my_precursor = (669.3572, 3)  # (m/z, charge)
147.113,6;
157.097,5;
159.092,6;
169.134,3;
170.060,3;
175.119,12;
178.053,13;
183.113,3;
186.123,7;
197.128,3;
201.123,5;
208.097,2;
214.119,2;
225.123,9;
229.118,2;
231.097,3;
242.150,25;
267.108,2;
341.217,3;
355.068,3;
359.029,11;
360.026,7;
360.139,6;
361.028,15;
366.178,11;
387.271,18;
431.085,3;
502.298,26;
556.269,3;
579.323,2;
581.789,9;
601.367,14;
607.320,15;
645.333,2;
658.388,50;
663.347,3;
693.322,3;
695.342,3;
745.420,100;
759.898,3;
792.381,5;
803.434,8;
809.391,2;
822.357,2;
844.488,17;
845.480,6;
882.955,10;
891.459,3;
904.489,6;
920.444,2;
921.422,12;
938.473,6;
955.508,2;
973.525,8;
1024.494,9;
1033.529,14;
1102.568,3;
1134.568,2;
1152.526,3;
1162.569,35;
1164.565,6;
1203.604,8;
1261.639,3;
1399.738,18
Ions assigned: {"175.119": "y1 +R", "387.271": "y3 +LV", "502.298": "y4 +D", "601.367": "y5 +V", "658.388": "y6 +G", "745.420": "y7 +S", "844.488": "y8 +V", "973.525": "y9 +E", "1102.568": "y10 +E", "1203.604": "y11 +T", "1399.738": "y13 +PV", "882.955": "y16^2 +VEH", "242.150": "b2 +LQ", "341.217": "b3 +V", "607.320": "b5 +EH", "803.434": "b7 +PV", "904.489": "b8 +T", "1033.529": "b9 +E", "1162.569": "b10 +E", "581.789": "b10^2", "1261.639": "b11 +V", "955.508": "y9-18", "759.898": "y14-18^2", "938.473": "y17-17^2", "225.123": "b2-17", "579.323": "a5", "663.347": "prec-18^3", "157.097": "internal-GV", "169.134": "internal-PV-28", "183.113": "internal-VT-18", "197.128": "internal-PV", "201.123": "internal-VT", "229.118": "internal-VE", "231.097": "internal-TE", "267.108": "internal-EH", "360.139": "internal-TEE", "366.178": "internal-VEH"}
First choice: LQVEHPVTEEVSGVDLVR (very strong, 99%)
Formula: C87H144N24O30; Monoisotopic mass: 2005.0480 Da; Intensity explained: 77%; Protein: biotin carboxylase (accC, Q0RRE8); Position in protein: 292-309

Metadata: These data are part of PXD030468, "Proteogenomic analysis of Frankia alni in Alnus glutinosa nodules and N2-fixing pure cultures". The sample was obtained from Frankia alni. Sample conditions: strain: ACN14a. Digestion was done with trypsin. The spectra were recorded on Q Exactive HF.